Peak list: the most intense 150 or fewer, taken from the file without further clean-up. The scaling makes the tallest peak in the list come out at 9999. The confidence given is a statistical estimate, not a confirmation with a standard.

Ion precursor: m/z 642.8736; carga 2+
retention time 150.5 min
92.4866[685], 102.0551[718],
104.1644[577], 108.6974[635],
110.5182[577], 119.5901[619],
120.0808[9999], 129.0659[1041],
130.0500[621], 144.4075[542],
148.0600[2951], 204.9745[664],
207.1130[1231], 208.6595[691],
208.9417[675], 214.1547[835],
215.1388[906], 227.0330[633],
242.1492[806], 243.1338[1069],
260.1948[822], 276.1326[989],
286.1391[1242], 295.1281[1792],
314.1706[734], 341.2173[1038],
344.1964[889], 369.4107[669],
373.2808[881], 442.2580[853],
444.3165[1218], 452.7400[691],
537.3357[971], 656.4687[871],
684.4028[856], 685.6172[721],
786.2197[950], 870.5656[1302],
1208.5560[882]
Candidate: GDLEDVVLALLK [probable, 90%]
Mods: none
Formula: C58H101N13O19
Precursor mass error: -0.8 ppm
Cleavages seen: 6 of 11
Observed mass: 1283.733 Da
Interpreted peaks: imm. E (102.0551), y2 (260.1948), b3 (286.1391), y3 (373.2808), y4 (444.3165), y6 (656.4687), y8 (870.5656)

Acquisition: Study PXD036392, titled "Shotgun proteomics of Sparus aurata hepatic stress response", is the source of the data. This sample is of Sparus aurata origin. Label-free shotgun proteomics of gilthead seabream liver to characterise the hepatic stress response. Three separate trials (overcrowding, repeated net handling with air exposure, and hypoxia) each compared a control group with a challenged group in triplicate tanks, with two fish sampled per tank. The sample: material: liver; trial: overcrowding; time: 54 days. Cleaved with trypsin. Instrument = Q Exactive.